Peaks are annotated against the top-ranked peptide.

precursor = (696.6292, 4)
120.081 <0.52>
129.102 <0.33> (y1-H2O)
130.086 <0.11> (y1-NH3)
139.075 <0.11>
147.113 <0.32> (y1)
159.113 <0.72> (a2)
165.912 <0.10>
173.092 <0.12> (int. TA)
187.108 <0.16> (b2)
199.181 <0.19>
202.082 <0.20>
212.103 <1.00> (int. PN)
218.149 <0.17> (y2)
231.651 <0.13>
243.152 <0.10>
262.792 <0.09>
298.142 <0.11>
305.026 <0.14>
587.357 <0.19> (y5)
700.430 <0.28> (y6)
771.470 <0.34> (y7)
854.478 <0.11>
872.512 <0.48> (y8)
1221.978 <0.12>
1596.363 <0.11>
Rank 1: SVPNPPENHAVILVDDTLTALQQLAK
P(correct): 90%
Competing matches: none
Chemical formula: C123H203N33O40
Calculated monoisotopic mass: 2782.4865 Da
Mass error: +0.4 ppm
Explained intensity: 67%
Protein match: UDP-N-acetylmuramoyl-tripeptide--D-alanyl-D-alanine ligase (murF, P96613)
Location: 73-98
Precursor neutral mass: 2782.488 Da
Stretches of unproven order: S1-V2, P3-L18, Q22-L24

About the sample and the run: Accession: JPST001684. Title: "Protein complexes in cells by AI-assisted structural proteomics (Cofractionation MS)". Sample source (organism): Bacillus subtilis subsp. subtilis str. 168. The proteins had been digested by trypsin. The mass spectrometer was Q Exactive.